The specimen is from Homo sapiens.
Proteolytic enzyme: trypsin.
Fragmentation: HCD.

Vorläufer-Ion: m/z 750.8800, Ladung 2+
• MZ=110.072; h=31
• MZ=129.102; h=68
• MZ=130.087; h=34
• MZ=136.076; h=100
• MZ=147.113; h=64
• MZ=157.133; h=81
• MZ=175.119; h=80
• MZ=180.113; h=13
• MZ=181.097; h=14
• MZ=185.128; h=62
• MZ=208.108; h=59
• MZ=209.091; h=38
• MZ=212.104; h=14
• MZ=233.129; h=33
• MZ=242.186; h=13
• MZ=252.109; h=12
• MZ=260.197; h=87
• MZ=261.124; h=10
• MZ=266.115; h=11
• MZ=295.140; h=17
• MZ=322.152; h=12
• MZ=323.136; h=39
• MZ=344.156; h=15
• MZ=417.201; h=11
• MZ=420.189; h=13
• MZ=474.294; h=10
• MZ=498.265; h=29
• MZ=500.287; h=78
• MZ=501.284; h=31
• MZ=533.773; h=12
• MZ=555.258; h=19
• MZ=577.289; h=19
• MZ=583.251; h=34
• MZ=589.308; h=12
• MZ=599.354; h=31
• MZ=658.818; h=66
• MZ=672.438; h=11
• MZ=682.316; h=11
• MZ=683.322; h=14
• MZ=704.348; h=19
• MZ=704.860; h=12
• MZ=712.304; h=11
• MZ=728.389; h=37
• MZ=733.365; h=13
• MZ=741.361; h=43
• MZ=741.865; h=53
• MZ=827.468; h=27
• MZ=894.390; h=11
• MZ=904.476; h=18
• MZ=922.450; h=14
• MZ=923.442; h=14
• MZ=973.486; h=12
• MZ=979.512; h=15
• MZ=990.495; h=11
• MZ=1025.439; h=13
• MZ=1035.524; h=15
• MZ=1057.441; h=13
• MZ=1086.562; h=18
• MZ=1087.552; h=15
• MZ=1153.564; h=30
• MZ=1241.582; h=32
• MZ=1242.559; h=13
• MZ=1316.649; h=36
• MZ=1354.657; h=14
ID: AIYSSFKDDVDLK
Confidence in the match: 99%
PTMs: none | Monoisotopic mass: 1499.7508 Da | Precursor error: -3.5 ppm | Protein match: Kin of IRRE-like protein 1 (KIRREL1, Q96J84) | Location: 570-582 | Protein's organism: Homo sapiens | Order not fixed by the main ion series: A1-I2, F6-K7, V10-D11
Peak assignments:
  129.102 y1-H2O
  130.087 y1-NH3
  136.076 imm(Y)
  147.113 y1
  157.133 a2
  185.128 b2
  242.186 y2-H2O
  260.197 y2
  474.294 y4
  533.773 y9^2
  555.258 b10-NH3^2
  577.289 y10^2
  589.308 y5
  658.818 y11^2
  704.348 y6
  741.865 p-H2O^2
  979.512 y8
  1153.564 y10
  1241.582 b11
  1316.649 y11
  1354.657 b12